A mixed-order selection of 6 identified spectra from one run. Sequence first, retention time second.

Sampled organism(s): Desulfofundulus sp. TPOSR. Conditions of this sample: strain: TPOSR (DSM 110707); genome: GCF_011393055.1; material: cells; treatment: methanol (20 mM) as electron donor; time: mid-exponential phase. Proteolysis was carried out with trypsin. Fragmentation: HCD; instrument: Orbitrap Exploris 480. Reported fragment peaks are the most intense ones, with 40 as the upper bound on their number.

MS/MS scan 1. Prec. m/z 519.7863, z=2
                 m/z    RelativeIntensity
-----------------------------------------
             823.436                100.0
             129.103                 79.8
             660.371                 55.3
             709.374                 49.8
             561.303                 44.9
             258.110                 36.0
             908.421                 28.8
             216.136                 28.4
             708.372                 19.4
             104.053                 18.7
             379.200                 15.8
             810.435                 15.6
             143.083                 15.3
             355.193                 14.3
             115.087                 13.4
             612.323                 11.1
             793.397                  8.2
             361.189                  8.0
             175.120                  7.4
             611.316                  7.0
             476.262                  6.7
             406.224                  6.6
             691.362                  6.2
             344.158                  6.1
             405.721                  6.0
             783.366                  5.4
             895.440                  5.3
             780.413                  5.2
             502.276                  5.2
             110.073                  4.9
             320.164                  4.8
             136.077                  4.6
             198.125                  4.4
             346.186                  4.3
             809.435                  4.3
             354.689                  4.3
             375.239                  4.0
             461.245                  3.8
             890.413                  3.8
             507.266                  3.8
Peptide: SKYVGETVR
Confidence in the match: 99%
Alternative assignments: none found
Fragment assignments: 136.077: Y immonium | 175.120: y1 | 198.125: b2-H2O | 216.136: b2 | 320.164: internal YVG | 361.189: b3-H2O | 375.239: y3 | 379.200: b3 | 461.245: b4-NH3 | 561.303: y5 | 660.371: y6 | 823.436: y7
tR = 9.2 min

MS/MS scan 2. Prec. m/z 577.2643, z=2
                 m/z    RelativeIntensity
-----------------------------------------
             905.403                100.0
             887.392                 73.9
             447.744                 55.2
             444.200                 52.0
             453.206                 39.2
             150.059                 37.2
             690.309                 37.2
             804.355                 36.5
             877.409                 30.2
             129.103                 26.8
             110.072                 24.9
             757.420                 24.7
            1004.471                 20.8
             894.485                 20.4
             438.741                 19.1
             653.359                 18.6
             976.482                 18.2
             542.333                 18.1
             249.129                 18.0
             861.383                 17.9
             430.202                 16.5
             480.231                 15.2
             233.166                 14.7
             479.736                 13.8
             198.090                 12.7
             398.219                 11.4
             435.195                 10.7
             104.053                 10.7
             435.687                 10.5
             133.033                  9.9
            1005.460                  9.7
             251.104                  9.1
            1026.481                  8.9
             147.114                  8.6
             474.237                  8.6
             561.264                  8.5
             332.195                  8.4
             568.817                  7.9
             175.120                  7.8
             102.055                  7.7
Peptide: SRETSENTVM
Confidence in the match: 99%
Alternative assignments: none found
Fragment assignments: 102.055: E immonium | 104.053: M immonium | 150.059: y1 | 249.129: y2 | 444.200: b8-H2O++ | 453.206: b8++ | 474.237: b4 | 561.264: b5 | 690.309: b6 | 804.355: b7 | 877.409: a8 | 887.392: b8-H2O | 905.403: b8 | 976.482: a9 | 1004.471: b9
tR = 11.2 min

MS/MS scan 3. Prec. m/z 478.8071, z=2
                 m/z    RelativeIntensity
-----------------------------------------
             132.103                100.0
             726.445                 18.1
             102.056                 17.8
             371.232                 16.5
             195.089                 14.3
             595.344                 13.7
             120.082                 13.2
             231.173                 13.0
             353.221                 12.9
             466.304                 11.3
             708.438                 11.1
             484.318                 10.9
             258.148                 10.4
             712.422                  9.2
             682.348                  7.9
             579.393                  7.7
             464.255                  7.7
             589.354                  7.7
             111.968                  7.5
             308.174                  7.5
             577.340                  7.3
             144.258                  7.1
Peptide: EKIILEVI
Confidence in the match: 99%
Alternative assignments: none found
Fragment assignments: 102.056: a1 | 132.103: y1 | 231.173: y2 | 258.148: b2 | 353.221: b3-H2O | 371.232: b3 | 466.304: b4-H2O | 484.318: b4 | 579.393: b5-H2O | 708.438: b6-H2O | 726.445: b6
tR = 34.4 min

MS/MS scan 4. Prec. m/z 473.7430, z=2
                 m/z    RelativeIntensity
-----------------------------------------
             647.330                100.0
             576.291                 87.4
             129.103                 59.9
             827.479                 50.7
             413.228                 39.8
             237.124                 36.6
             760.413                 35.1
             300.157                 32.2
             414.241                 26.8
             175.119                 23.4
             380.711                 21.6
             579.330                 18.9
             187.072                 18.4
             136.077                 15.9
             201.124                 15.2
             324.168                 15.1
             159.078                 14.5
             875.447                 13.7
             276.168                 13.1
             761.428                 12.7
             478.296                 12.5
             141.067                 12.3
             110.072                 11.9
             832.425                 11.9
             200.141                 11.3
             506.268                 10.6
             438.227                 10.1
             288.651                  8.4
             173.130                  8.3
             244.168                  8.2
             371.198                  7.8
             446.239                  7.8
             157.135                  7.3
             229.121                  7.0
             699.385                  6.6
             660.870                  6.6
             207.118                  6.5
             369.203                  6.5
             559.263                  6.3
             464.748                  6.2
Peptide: ADLAYHTR
Confidence in the match: 99%
Alternative assignments: none found
Fragment assignments: 110.072: H immonium | 136.077: Y immonium | 159.078: a2 | 175.119: y1 | 187.072: b2 | 201.124: internal DL-CO | 229.121: internal DL | 276.168: y2 | 288.651: y4++ | 300.157: b3 | 324.168: y5++ | 371.198: b4 | 380.711: y6++ | 413.228: y3 | 438.227: y7++ | 559.263: y4-NH3 | 576.291: y4 | 647.330: y5 | 760.413: y6 | 875.447: y7
tR = 9.8 min

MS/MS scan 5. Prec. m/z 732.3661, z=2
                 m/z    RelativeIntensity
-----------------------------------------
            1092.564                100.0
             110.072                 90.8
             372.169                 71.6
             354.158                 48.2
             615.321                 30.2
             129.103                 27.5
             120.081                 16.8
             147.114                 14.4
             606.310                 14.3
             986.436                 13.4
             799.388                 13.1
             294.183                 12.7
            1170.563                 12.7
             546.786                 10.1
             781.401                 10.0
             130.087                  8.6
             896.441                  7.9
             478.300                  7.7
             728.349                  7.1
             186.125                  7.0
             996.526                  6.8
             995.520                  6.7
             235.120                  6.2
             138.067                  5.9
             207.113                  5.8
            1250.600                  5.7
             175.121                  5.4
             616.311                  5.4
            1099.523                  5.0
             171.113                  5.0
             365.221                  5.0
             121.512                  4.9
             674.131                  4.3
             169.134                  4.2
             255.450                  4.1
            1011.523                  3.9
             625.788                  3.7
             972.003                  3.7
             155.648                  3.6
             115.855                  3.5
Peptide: SFHPVDSSELAFK
Confidence in the match: 99%
Alternative assignments: none found
Fragment assignments: 110.072: H immonium | 120.081: F immonium | 129.103: y1-H2O | 130.087: y1-NH3 | 147.114: y1 | 207.113: a2 | 235.120: internal HP | 294.183: y2 | 354.158: b3-H2O | 365.221: y3 | 372.169: b3 | 478.300: y4 | 546.786: y10++ | 606.310: y11-H2O++ | 615.321: y11++ | 781.401: y7 | 896.441: y8 | 986.436: b9 | 995.520: y9 | 996.526: y9 isotope | 1092.564: y10 | 1099.523: b10 | 1170.563: b11
tR = 25.2 min

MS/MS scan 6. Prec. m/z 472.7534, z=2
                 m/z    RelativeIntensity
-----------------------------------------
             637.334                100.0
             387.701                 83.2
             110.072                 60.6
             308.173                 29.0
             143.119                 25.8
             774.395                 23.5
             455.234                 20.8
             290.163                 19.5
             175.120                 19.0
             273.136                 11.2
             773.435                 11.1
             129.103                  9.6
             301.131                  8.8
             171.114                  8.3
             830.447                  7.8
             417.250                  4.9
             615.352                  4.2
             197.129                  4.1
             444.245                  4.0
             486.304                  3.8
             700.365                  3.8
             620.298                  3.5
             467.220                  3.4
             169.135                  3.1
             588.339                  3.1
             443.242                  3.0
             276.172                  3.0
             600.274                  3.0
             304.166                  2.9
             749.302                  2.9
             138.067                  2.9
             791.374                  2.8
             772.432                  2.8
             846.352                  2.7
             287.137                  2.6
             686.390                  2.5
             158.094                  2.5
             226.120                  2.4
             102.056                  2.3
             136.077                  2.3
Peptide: GLHYGLER
Confidence in the match: 99%
Alternative assignments: none found
Fragment assignments: 102.056: E immonium | 110.072: H immonium | 136.077: Y immonium | 143.119: a2 | 158.094: y1-NH3 | 171.114: b2 | 175.120: y1 | 273.136: internal HY-CO | 287.137: y2-NH3 | 290.163: b3-H2O | 301.131: internal HY | 304.166: y2 | 308.173: b3 | 387.701: y6++ | 417.250: y3 | 444.245: y7++ | 637.334: y5 | 774.395: y6
tR = 15.2 min